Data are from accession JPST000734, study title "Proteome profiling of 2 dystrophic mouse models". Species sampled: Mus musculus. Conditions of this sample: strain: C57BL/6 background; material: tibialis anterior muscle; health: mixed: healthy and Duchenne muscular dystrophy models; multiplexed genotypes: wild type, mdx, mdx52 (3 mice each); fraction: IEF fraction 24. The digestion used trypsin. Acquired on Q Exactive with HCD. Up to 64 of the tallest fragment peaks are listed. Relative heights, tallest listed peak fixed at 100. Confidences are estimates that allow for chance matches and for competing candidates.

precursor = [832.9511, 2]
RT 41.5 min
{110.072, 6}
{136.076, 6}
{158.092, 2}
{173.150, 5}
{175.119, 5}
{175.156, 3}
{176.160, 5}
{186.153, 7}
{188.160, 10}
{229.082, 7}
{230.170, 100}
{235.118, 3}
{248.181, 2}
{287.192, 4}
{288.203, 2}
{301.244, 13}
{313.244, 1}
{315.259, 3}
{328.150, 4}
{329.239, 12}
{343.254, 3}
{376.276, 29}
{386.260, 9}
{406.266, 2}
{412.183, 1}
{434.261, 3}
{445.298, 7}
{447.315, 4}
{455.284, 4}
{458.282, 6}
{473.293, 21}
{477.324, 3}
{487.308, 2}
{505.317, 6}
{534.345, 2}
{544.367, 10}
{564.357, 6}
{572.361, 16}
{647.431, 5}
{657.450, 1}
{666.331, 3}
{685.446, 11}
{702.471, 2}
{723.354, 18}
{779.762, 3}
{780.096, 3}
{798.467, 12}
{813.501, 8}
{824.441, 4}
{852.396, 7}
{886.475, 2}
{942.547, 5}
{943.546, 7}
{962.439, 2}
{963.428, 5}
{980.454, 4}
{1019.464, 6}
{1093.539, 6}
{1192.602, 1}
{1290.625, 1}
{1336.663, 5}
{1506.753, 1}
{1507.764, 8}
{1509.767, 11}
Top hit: unidentified
Precursor neutral mass: 1663.888 Da